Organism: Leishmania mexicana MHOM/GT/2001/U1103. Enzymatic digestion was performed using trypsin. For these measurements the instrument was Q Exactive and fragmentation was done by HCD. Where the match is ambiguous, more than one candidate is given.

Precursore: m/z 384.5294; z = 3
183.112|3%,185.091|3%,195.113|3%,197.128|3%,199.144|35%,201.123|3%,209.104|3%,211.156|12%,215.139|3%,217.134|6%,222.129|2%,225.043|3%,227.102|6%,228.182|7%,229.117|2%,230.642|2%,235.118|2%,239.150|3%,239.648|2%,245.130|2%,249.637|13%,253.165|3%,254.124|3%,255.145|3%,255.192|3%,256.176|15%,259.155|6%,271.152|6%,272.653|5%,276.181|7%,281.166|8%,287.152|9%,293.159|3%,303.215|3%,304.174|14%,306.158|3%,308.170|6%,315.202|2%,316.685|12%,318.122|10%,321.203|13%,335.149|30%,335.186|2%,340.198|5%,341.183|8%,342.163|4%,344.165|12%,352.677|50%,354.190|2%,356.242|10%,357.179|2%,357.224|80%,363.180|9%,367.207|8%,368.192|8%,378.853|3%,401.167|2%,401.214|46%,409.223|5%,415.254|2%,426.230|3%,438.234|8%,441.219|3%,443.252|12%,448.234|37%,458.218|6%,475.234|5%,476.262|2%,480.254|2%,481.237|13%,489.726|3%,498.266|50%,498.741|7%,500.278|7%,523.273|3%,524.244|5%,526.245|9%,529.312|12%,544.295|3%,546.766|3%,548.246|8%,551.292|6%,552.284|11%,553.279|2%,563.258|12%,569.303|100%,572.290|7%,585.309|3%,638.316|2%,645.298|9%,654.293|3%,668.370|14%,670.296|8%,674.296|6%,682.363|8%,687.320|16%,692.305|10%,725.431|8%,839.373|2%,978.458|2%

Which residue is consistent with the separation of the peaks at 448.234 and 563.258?
Gap 115.024: aspartate (D), residue mass 115.027.

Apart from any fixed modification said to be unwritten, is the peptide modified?
Yes. Present: carbamidomethylation on C7.

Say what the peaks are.
352.677 -> b(5)²⁺ | 448.234 -> y(3) | 335.149 -> y(2) | 687.320 -> b(5)-NH3 | 304.174 -> b(2) | 443.252 -> b(3)-NH3 | 563.258 -> y(4) | 344.165 -> b(5)-NH3²⁺ | 318.122 -> y(2)-NH3 | 692.305 -> y(5) | 287.152 -> b(2)-NH3 | 548.246 -> internal-FRED | 276.181 -> a(2) | 572.290 -> b(4)-NH3 | 674.296 -> y(5)-H2O | 409.223 -> b(6)²⁺ | 378.853 -> precursor-NH3³⁺ | 489.726 -> y(7)-NH3²⁺ | 978.458 -> y(7)-NH3 | 222.129 -> b(3)-NH3²⁺ | 230.642 -> b(3)²⁺

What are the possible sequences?
RFREDLC(+57.02)R, 0.99

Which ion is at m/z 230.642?
At m/z 230.642 the ion is b(3)²⁺, which denotes the first 3 residues (RFR), charge 2+.